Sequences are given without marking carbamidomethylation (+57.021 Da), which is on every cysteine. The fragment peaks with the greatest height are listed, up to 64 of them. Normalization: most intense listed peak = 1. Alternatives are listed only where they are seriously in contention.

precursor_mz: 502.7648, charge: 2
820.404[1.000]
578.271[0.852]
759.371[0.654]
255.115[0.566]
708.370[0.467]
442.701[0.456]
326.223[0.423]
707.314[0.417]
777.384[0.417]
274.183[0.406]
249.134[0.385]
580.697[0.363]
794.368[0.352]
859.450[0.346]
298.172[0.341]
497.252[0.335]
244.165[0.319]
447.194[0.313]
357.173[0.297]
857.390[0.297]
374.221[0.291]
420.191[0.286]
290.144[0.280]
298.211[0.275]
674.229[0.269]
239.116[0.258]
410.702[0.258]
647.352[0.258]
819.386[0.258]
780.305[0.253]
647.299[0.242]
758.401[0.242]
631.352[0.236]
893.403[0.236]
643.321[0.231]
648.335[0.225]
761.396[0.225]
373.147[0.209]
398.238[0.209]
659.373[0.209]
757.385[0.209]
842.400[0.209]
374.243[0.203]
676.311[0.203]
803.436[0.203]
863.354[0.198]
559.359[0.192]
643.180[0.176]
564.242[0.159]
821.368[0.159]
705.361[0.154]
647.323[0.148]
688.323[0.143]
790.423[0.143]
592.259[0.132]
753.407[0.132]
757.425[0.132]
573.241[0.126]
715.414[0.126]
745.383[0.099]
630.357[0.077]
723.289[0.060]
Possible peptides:
1. AILEGM[Oxidation]QAR [99%]
Modifications: oxidation on M6
Calculated monoisotopic mass: 1003.5121 Da
Explained intensity: 22%
Bonds covered: 4 of 8
From protein: Glutamate--cysteine ligase (BruAb2_0469, Q578P3)
Organism: Brucella abortus
Measured neutral mass: 1003.515 Da
Order taken from the database: A1-I2, G5-Q7, A8-R9
Fragment matches: y5+ = 578.271, y6+ +E = 707.314, y7+ +L = 820.404, y7++ = 410.702, b3+ +AIL = 298.211, b7+ = 759.371, internal-LEGM[Oxidation] = 447.194

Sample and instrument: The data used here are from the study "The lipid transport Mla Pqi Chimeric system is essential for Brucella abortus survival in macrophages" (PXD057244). The sample originates from Brucella abortus. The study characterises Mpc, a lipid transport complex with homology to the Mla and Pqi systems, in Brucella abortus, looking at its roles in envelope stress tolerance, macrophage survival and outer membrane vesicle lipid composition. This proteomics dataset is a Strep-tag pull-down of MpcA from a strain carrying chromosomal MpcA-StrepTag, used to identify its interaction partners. Protease: trypsin. Acquisition was done on timsTOF Pro.